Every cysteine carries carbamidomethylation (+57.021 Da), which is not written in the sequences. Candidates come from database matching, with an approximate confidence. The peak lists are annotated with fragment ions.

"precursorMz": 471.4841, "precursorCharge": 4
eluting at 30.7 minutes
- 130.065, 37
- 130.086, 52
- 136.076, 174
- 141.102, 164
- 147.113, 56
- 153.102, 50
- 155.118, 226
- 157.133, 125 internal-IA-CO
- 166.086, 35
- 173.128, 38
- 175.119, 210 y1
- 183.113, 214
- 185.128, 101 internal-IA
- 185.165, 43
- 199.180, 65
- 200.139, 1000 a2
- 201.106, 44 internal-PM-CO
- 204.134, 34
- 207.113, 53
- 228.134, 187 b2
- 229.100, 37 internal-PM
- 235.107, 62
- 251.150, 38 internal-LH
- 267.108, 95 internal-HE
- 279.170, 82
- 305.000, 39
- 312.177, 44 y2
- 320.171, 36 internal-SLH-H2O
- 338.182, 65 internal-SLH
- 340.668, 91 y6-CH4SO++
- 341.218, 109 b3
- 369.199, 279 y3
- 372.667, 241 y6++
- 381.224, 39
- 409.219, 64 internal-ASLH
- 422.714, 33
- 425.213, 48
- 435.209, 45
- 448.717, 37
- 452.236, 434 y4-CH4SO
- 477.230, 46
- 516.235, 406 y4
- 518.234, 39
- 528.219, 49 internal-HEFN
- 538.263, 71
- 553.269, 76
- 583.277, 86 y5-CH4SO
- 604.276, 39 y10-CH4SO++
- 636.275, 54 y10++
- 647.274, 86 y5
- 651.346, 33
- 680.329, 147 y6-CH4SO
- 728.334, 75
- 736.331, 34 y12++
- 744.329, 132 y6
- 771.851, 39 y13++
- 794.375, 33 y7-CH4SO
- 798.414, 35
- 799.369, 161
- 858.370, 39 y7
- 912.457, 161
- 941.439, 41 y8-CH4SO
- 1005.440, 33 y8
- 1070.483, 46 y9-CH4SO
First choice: NIIASLHEFNPMM(ox)GHR 0.80; NIIASLHEFNPM(ox)MGHR 0.15
From protein: Pyruvate, phosphate dikinase (ppdK, A0AAQ2UFV3)
Taxon: Roseburia intestinalis

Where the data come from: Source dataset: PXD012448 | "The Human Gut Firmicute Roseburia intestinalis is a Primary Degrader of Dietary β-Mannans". Sample source (organism): Roseburia intestinalis L1-82. The sample: strain: L1-82; genome: PRJNA30005; medium: YCFA with 0.5% glucose; time: mid-exponential phase. enzyme=trypsin. Precursors were fragmented using HCD; instrument: Q Exactive.